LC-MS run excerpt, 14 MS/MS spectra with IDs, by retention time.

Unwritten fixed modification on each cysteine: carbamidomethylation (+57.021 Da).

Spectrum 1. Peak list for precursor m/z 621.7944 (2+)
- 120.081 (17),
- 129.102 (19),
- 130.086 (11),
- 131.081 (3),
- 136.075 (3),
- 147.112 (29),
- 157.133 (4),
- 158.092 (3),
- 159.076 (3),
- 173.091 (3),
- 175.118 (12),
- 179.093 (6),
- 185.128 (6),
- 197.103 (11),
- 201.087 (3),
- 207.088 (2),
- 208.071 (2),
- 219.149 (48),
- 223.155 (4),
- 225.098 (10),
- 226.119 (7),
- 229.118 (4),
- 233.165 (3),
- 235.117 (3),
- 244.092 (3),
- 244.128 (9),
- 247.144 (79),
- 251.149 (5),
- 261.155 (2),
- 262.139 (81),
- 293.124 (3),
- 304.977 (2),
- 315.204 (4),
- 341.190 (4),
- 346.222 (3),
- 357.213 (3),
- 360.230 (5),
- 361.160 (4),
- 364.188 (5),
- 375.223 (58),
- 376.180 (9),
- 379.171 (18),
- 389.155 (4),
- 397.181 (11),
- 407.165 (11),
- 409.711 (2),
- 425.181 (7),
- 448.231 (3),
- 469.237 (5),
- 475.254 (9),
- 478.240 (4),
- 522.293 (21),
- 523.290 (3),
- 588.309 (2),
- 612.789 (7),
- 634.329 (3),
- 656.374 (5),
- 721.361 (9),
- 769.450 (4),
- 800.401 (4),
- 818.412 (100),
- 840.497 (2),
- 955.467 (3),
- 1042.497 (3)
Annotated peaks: y1 = 175.118, y3 = 448.231, y5 = 634.329, y6 = 721.361, y7 = 818.412, y7 2+ = 409.711, y8 = 955.467, y8 2+ = 478.240, y9 = 1042.497, b2 = 201.087, b4 = 425.181, y1-NH3 = 158.092, y7-H2O = 800.401, y8-H2O 2+ = 469.237, b4-H2O = 407.165, a2 = 173.091, a4 = 397.181, prec-H2O 2+ = 612.789
Candidate: EASHPSSVSWR, 99%
Error: -3.7 ppm
Share of listed intensity explained: 26%
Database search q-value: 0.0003

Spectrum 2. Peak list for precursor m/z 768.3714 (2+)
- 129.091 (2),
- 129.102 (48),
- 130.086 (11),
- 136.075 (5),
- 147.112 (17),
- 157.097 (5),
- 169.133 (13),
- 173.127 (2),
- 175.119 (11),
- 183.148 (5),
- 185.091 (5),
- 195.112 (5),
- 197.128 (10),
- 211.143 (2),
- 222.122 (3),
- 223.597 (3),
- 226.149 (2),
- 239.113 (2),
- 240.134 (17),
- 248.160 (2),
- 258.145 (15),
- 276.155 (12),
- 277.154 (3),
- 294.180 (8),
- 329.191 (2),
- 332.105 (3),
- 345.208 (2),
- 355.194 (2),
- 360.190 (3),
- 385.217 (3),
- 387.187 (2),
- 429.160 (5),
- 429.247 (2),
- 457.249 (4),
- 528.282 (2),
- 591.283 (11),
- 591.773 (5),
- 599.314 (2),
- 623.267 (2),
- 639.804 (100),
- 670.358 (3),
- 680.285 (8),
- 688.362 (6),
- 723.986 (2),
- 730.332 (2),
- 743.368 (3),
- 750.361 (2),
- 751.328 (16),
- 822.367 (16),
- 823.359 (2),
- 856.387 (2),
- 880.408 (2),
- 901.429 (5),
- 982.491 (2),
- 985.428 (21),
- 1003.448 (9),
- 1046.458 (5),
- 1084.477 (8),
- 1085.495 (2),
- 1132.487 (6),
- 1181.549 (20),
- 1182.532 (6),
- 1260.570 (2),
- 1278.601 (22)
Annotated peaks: y1 = 147.112, y2 = 276.155, y5 = 623.267, y6 = 680.285, y7 = 751.328, y8 = 822.367, y9 = 985.428, y10 = 1084.477, y11 = 1181.549, y11 2+ = 591.283, y12 = 1278.601, y12 2+ = 639.804, b2 = 258.145, b3 = 355.194, b9 2+ = 457.249, b12 = 1260.570, y1-H2O = 129.102, y1-NH3 = 130.086, y3-H2O = 387.187, b2-H2O = 240.134, b10-H2O = 982.491, internal-PV-CO = 169.133, internal-PP = 195.112, internal-PV = 197.128, internal-PPV = 294.180, internal-PVY = 360.190, internal-PPVYA = 528.282, internal-PPVYAA = 599.314, immonium Y = 136.075
Candidate: KEPPVYAAGSMEEK, 99%
Error: -3.6 ppm
Share of listed intensity explained: 76%
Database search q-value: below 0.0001

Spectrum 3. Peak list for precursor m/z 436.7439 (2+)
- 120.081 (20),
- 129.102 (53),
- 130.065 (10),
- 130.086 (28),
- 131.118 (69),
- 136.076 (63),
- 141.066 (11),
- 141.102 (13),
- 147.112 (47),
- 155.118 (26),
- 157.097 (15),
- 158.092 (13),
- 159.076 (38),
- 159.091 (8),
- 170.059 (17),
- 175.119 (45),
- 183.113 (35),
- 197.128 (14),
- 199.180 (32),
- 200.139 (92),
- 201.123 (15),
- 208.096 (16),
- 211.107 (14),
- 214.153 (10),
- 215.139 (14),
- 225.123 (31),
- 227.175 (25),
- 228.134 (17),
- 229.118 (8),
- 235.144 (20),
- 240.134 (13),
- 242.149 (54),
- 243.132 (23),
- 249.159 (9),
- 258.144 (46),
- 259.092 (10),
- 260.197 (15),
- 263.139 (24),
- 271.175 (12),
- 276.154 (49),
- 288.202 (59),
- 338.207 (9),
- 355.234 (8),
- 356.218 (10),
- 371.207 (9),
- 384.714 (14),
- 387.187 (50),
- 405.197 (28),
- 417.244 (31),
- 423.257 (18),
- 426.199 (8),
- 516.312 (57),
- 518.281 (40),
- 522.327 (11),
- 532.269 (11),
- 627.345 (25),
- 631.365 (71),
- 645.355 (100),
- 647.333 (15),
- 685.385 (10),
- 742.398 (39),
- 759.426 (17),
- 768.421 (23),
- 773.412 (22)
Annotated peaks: y1 = 175.119, y2 = 288.202, y3 = 417.244, y4 = 516.312, y5 = 645.355, b2 = 228.134, y1-NH3 = 158.092, y2-NH3 = 271.175, y5-H2O = 627.345, y6-NH3 2+ = 371.207, b2-NH3 = 211.107, a2 = 200.139
Candidate: NLEVELR, 99%
Error: -3.5 ppm
Share of listed intensity explained: 27%
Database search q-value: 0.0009

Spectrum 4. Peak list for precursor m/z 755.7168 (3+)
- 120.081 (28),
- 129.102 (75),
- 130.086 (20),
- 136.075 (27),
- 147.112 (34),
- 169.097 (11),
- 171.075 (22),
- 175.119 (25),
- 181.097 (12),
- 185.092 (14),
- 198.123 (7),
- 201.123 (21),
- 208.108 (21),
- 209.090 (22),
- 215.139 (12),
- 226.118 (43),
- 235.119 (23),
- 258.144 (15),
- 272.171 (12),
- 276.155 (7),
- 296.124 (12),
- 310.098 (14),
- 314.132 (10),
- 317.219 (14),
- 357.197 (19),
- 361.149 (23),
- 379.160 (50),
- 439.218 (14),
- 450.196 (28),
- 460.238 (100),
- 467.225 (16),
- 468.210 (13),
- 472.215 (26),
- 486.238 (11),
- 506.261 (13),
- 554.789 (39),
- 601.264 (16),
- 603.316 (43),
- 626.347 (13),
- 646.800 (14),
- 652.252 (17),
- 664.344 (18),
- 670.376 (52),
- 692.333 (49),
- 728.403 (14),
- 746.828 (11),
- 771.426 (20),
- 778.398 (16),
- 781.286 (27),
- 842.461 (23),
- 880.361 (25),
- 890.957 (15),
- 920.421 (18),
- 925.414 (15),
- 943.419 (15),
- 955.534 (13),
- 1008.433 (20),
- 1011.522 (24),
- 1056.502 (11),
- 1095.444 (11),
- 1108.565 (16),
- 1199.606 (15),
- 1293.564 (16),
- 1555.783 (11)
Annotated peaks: y1 = 147.112, y2 = 276.155, y4 = 460.238, y6 = 670.376, y7 = 771.426, y8 = 842.461, y9 = 955.534, y11 = 1199.606, y14 = 1555.783, y14 2+ = 778.398, y16 2+ = 890.957, b2 = 226.118, y1-H2O = 129.102, y1-NH3 = 130.086, y2-H2O = 258.144, y19-H2O 2+ = 1011.522, b2-H2O = 208.108, b2-NH3 = 209.090, b3-NH3 = 296.124, b5-H2O = 467.225, b5-NH3 = 468.210, b7-H2O = 692.333, b9-H2O = 920.421, b12-NH3 = 1293.564, b12-H2O 2+ = 646.800, a2 = 198.123, internal-AP = 169.097, internal-PS = 185.092, internal-PSE = 314.132, internal-PMKE = 486.238, internal-PMKED = 601.264
Candidate: QPSTAPQPMKEDIATPLPSEK, 99%
Error: -3.2 ppm
Share of listed intensity explained: 52%
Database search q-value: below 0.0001

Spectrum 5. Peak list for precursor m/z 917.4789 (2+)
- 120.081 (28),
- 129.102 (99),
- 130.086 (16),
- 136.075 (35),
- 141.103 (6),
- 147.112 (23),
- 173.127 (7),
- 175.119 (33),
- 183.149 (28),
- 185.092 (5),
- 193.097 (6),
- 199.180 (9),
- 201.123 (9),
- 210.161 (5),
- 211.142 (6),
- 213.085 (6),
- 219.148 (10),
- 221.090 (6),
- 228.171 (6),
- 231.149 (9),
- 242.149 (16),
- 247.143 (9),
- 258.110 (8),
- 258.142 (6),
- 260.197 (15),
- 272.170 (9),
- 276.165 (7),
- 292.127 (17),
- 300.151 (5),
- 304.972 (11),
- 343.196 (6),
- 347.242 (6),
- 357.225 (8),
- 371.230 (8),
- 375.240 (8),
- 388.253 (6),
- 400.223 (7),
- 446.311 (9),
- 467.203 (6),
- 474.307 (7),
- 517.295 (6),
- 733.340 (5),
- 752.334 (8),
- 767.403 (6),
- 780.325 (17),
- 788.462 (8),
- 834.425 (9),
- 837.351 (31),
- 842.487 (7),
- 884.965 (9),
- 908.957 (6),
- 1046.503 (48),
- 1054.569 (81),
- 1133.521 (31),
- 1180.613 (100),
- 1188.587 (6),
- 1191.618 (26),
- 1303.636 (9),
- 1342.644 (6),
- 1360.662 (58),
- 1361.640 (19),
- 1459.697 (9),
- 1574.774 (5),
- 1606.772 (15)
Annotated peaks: y1 = 147.112, y2 = 260.197, y3 = 388.253, y4 = 517.295, y7 = 834.425, y9 = 1046.503, y10 = 1133.521, y12 = 1303.636, y13 = 1360.662, y15 = 1606.772, b2 = 228.171, b3 = 375.240, b4 = 474.307, b8 = 788.462, b15 = 1574.774, y1-H2O = 129.102, y1-NH3 = 130.086, y3-NH3 = 371.230, y13-H2O = 1342.644, b2-H2O = 210.161, b2-NH3 = 211.142, b3-H2O = 357.225, a3 = 347.242, a4 = 446.311, prec-NH3 2+ = 908.957, immonium F = 120.081
Candidate: KVFVGGLSPDTSEEQIK, 99%
Error: -4.8 ppm
Share of listed intensity explained: 43%
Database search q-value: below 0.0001

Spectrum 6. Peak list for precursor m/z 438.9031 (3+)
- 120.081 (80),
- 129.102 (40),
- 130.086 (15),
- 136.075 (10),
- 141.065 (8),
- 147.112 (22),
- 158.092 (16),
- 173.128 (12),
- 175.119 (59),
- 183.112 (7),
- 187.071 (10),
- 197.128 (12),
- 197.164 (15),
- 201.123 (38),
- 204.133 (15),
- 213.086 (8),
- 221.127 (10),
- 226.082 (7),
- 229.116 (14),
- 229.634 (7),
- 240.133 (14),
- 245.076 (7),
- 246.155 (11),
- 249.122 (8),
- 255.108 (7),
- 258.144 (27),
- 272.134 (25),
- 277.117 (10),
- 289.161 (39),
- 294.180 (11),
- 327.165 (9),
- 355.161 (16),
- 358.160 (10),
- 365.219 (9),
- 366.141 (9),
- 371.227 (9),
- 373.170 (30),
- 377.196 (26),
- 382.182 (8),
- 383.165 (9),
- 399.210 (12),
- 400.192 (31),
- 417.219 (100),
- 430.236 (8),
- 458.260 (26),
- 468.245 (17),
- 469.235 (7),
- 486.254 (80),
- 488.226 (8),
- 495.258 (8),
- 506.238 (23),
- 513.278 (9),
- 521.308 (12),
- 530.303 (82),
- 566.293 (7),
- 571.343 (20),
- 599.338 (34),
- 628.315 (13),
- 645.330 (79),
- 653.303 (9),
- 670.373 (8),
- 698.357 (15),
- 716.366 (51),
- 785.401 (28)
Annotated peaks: y1 = 175.119, y2 = 289.161, y3 = 417.219, y4 = 530.303, y5 = 645.330, y6 = 716.366, b2 = 258.144, b3 = 373.170, b4 = 486.254, b5 = 599.338, b6 = 670.373, b7 = 785.401, y1-NH3 = 158.092, y2-NH3 = 272.134, y3-H2O = 399.210, y3-NH3 = 400.192, y4-NH3 = 513.278, y6-H2O = 698.357, b2-H2O = 240.133, b3-H2O = 355.161, b4-H2O = 468.245, a4 = 458.260, a5 = 571.343, internal-AD = 187.071, internal-DI-CO = 201.123, internal-DI = 229.116, internal-ED = 245.076, internal-EDI = 358.160
Candidate: KEDILADLQNR, 99%
Error: -4.9 ppm
Share of listed intensity explained: 65%
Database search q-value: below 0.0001

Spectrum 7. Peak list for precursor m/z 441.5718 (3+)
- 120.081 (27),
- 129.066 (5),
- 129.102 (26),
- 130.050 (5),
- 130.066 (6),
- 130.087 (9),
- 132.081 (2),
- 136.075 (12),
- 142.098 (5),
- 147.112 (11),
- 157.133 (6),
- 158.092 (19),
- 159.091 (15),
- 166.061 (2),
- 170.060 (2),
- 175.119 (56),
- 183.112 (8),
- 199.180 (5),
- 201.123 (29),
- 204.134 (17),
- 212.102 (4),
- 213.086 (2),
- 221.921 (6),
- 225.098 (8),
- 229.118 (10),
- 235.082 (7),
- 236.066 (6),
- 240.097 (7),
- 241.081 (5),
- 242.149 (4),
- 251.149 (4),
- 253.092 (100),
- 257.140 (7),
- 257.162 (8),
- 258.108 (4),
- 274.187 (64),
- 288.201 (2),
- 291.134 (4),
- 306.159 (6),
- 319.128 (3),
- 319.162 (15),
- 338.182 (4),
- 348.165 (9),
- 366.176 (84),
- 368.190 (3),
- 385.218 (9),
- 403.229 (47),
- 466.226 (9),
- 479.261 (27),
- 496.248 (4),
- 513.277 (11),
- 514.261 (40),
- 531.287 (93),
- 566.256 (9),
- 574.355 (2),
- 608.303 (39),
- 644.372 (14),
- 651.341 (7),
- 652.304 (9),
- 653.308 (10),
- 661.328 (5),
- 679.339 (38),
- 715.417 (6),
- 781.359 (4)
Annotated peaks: y1 = 175.119, y2 = 274.187, y3 = 403.229, y4 = 531.287, y5 = 644.372, b2 = 253.092, b3 = 366.176, b4 = 479.261, b5 = 608.303, b6 = 679.339, y1-NH3 = 158.092, y2-NH3 = 257.162, y3-H2O = 385.218, y4-H2O = 513.277, y4-NH3 = 514.261, y4-H2O 2+ = 257.140, b2-H2O = 235.082, b3-H2O = 348.165, b6-H2O = 661.328, a2 = 225.098, a3 = 338.182, a6 = 651.341, internal-EV-CO = 201.123, internal-EV = 229.118, internal-QE-H2O = 240.097, internal-LQ = 242.149, internal-HI = 251.149, internal-QE = 258.108
Candidate: DHIIEALQEVR, 99%
Error: -4.1 ppm
Share of listed intensity explained: 73%
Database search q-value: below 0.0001

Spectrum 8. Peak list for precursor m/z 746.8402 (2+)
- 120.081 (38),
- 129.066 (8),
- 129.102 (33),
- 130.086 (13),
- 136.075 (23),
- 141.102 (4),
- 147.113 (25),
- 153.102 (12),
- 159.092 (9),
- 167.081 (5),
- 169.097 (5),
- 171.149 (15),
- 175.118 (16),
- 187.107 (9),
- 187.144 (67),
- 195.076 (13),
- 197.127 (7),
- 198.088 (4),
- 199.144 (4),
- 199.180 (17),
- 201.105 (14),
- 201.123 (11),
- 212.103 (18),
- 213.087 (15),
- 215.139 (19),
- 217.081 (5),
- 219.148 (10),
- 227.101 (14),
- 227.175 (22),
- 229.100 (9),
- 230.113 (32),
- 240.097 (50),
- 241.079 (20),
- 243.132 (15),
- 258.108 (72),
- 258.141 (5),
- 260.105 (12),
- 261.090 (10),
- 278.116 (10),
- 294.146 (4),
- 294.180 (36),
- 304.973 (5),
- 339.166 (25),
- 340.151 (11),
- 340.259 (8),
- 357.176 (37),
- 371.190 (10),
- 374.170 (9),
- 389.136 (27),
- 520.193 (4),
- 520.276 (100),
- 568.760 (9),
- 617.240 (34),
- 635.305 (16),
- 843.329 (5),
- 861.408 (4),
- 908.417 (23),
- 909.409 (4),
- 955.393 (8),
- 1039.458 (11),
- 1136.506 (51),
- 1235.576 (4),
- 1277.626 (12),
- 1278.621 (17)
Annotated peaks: y1 = 147.113, y2 = 294.180, y4 = 520.276, y5 = 635.305, y7 = 908.417, y8 = 1039.458, y9 = 1136.506, y9 2+ = 568.760, y10 = 1235.576, b2 = 258.108, b3 = 357.176, y1-H2O = 129.102, y1-NH3 = 130.086, b2-H2O = 240.097, b2-NH3 = 241.079, b3-H2O = 339.166, b3-NH3 = 340.151, b8-H2O = 955.393, a2 = 230.113, internal-VP = 197.127, internal-PM-CO = 201.105, internal-DP = 213.087, internal-PE = 227.101, internal-PM = 229.100, internal-PEF = 374.170, internal-PMCID = 617.240, immonium F = 120.081
Candidate: QEVPMCIDPEFK, 99%
Error: -5.3 ppm
Share of listed intensity explained: 62%
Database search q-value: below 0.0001

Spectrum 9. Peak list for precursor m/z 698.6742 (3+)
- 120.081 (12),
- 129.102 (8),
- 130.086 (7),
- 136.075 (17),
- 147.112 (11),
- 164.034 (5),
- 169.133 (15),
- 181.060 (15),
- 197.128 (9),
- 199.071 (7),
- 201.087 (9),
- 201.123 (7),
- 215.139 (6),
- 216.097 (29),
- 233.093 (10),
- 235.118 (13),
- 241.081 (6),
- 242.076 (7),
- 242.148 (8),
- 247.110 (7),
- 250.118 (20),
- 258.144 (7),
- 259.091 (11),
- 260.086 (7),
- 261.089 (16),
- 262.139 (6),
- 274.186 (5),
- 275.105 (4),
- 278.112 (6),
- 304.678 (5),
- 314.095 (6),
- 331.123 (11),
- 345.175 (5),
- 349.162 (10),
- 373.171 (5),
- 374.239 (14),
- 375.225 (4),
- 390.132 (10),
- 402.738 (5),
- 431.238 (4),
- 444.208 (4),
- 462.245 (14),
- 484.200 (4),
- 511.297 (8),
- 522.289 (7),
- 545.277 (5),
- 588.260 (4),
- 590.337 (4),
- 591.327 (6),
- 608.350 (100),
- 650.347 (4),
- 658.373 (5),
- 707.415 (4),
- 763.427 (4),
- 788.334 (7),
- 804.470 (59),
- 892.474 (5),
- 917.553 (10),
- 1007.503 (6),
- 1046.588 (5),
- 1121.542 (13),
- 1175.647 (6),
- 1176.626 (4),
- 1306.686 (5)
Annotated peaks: y1 = 147.112, y3 = 374.239, y4 = 511.297, y5 = 608.350, y5 2+ = 304.678, y6 = 707.415, y7 = 804.470, y7 2+ = 402.738, y8 = 917.553, y9 = 1046.588, y10 = 1175.647, y11 = 1306.686, b2 = 216.097, b3 = 331.123, b6 = 588.260, b8 = 788.334, y1-H2O = 129.102, y1-NH3 = 130.086, y5-NH3 = 591.327, b2-NH3 = 199.071, b3-NH3 = 314.095, internal-PV-CO = 169.133, internal-PV = 197.128, internal-AE = 201.087, internal-EM-CO = 233.093, internal-PH = 235.118, internal-EE-H2O = 241.081, internal-DSG-H2O = 242.076, internal-GIA = 242.148, internal-SGI = 258.144, internal-EE = 259.091, internal-DSG = 260.086, internal-EM = 261.089, internal-PHN = 349.162, internal-DSGI = 373.171, internal-EME = 390.132, internal-PVPH = 431.238, internal-PHNI = 462.245
Candidate: SQDSGIAEMEELPVPHNIK, 99%
Error: -4.4 ppm
Share of listed intensity explained: 72%
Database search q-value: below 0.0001

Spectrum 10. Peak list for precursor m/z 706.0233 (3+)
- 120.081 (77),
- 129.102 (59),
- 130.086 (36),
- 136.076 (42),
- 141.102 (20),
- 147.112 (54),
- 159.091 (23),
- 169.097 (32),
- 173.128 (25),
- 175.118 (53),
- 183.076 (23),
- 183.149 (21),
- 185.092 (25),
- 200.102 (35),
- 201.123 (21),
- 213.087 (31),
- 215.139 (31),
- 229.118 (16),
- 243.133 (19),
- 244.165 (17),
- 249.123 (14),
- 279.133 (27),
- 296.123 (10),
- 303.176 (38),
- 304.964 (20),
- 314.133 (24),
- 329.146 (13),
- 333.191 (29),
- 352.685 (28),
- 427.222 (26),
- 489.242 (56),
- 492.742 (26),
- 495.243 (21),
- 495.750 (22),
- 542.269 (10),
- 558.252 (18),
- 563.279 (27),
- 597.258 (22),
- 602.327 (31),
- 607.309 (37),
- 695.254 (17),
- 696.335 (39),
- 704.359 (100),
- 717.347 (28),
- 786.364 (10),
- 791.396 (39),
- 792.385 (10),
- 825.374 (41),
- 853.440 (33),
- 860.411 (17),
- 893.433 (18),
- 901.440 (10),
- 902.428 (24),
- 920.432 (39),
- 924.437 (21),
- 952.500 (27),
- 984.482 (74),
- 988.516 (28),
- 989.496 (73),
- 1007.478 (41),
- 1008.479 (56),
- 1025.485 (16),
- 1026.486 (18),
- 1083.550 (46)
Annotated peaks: y1 = 147.112, y5 = 607.309, y6 = 704.359, y6 2+ = 352.685, y7 = 791.396, y8 = 920.432, b8 = 984.482, b8 2+ = 492.742, b9 = 1083.550, b9 2+ = 542.269, y1-H2O = 129.102, y1-NH3 = 130.086, y8-H2O = 902.428, internal-ESP-H2O = 296.123, internal-ESP = 314.133, internal-PPTFD = 558.252, immonium F = 120.081
Candidate: MPLIREEDVIESPPTFDK, 90%
Error: -3.7 ppm
Share of listed intensity explained: 35%
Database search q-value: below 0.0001

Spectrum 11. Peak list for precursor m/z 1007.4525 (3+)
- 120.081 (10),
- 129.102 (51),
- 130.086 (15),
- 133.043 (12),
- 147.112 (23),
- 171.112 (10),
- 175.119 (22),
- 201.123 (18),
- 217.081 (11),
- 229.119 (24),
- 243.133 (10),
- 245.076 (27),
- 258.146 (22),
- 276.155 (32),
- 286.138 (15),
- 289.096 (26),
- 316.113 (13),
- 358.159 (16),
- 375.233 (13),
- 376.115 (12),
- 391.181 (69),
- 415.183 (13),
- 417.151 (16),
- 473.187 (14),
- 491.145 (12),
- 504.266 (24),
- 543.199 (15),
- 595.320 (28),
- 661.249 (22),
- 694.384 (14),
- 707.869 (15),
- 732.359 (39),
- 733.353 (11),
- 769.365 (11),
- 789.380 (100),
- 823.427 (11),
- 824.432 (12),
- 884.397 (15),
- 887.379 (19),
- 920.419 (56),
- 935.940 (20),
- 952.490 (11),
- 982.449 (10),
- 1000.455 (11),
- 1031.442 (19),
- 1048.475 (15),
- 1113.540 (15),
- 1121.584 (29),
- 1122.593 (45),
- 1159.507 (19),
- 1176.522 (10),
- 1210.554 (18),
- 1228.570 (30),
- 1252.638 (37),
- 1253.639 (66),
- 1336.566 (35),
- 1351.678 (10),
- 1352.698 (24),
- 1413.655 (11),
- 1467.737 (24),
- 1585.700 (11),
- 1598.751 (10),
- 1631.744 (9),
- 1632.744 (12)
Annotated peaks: y1 = 147.112, y2 = 276.155, y3 = 391.181, y4 = 504.266, y6 = 732.359, y7 = 789.380, y8 = 920.419, y9 = 1048.475, y11 = 1336.566, b2 = 217.081, b8 = 887.379, b9 = 1000.455, b10 = 1113.540, b11 = 1228.570, y1-H2O = 129.102, y1-NH3 = 130.086, y2-H2O = 258.146, y9-NH3 = 1031.442, y10-NH3 = 1159.507, b9-H2O = 982.449, b11-H2O = 1210.554, internal-DL-CO = 201.123, internal-DL = 229.119, internal-LE = 243.133, internal-ED = 245.076, internal-CQ = 289.096, internal-DLE = 358.159, internal-CQQ = 417.151, internal-DLED = 473.187, internal-PDSQD = 543.199, immonium C(cam) = 133.043
Candidate: ESKPDSQDLLDLEDVCQQMGPMIDEK, 99%
Error: -3.4 ppm
Share of listed intensity explained: 58%
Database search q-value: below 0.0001
Apparently also in the isolation window: VADEMDVMLGQEVGYSIR, 2+, precursor 1006.47. Ions: b2 = 171.112, y1 = 175.119, b3 = 286.138, y3 = 375.233, b4 = 415.183, y5 = 595.320, b6 = 661.249, y6 = 694.384, y7 = 823.427, y11 = 1252.638

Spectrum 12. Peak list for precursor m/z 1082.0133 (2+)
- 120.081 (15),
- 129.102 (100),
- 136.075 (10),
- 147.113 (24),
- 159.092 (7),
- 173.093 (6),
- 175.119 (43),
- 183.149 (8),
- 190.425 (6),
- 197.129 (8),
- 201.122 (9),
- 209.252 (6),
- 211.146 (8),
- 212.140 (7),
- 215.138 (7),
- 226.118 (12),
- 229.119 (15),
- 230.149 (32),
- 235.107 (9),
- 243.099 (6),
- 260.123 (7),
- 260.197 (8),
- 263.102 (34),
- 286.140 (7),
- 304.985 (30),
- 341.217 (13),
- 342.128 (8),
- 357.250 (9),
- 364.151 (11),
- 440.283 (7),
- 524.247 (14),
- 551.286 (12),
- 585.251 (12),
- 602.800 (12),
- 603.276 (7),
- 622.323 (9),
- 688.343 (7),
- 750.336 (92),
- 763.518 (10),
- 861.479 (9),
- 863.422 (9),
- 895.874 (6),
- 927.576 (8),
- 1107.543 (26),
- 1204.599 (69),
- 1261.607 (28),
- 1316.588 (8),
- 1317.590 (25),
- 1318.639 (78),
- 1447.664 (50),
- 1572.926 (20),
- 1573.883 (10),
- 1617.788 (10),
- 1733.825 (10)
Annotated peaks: y1 = 175.119, y4 = 524.247, y6 = 750.336, y7 = 863.422, y9 = 1107.543, y10 = 1204.599, y10 2+ = 602.800, y11 = 1261.607, y12 = 1318.639, y13 = 1447.664, y15 = 1617.788, b2 = 229.119, b6-H2O = 585.251, a2 = 201.122, internal-LP-CO = 183.149, internal-LP = 211.146, internal-SF = 235.107, internal-FD = 263.102, internal-DGI = 286.140, internal-ESF = 364.151, immonium F = 120.081
Candidate: LDTTDGIEGGPPFLPESFDR, 99%
Error: -2.2 ppm
Share of listed intensity explained: 55%
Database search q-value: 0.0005

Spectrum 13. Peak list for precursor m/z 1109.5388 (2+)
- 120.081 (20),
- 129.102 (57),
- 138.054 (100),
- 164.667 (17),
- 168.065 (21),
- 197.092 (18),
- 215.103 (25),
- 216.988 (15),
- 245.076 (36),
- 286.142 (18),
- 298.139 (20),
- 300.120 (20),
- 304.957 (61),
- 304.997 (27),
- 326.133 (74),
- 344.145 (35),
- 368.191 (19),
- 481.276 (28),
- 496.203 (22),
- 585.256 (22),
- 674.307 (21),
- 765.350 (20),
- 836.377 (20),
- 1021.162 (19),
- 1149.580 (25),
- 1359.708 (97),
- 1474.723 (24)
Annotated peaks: y6 = 765.350, y7 = 836.377, y10 = 1149.580, y12 = 1359.708, y13 = 1474.723, b2 = 245.076, b3 = 344.145, y1-H2O = 129.102, b3-H2O = 326.133
Candidate: EDVETGLDPLSLLATECVEK, 90%
Error: -4.1 ppm
Share of listed intensity explained: 44%
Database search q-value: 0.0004

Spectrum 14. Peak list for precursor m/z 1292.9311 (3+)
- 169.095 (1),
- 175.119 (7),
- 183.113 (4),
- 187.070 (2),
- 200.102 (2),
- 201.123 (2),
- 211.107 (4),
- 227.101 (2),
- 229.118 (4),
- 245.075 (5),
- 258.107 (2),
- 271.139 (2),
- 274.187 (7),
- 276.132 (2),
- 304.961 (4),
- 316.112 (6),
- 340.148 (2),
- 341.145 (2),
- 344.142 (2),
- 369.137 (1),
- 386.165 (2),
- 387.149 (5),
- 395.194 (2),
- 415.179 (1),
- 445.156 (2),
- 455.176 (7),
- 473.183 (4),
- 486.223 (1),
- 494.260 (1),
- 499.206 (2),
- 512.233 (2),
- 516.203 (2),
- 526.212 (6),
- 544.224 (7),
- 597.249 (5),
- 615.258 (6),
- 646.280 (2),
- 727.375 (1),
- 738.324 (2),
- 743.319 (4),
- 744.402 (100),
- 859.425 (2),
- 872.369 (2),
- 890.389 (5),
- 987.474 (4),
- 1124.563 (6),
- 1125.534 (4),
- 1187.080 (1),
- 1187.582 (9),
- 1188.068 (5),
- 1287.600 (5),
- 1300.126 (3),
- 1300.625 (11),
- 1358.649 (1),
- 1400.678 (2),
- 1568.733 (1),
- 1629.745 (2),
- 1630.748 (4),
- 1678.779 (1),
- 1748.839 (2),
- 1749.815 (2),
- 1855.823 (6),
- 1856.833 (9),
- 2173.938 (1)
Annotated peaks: y1 = 175.119, y2 = 274.187, y6 = 744.402, y7 = 859.425, y8 = 987.474, y9 = 1124.563, y10 = 1287.600, y11 = 1400.678, y14 = 1748.839, y20 2+ = 1187.080, y22 2+ = 1300.126, b2 = 229.118, b4 = 473.183, b5 = 544.224, b6 = 615.258, b7 = 743.319, b8 = 890.389, y6-NH3 = 727.375, b2-H2O = 211.107, b3-H2O = 340.148, b4-H2O = 455.176, b5-H2O = 526.212, b6-H2O = 597.249, b8-H2O = 872.369, a2 = 201.123, internal-PA = 169.095, internal-DA = 187.070, internal-AQ = 200.102, internal-PE = 227.101, internal-ED = 245.075, internal-DAA = 258.107, internal-AAQ = 271.139, internal-QF = 276.132, internal-EDA = 316.112, internal-QDP = 341.145, internal-VED = 344.142, internal-DAAQ = 386.165, internal-EDAA = 387.149, internal-PEPA = 395.194, internal-VEDA = 415.179, internal-PEPAV = 494.260, internal-PAVED = 512.233
Candidate: EVEDAAQFATTDPEPAVEDIANYLYHQDPPFEVR, 99%
Error: -2.3 ppm
Share of listed intensity explained: 75%
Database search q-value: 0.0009

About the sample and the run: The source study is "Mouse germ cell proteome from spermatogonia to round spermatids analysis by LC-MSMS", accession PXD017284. Origin (species): Mus musculus. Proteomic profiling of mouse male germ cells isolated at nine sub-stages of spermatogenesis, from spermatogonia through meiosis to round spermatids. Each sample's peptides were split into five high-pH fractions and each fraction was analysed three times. Conditions of this sample: material: male germ cells; time: round spermatids; fraction: fraction 1. Proteins were subjected to digestion with trypsin. Peptides were fragmented with HCD and the spectra were recorded on Q Exactive HF.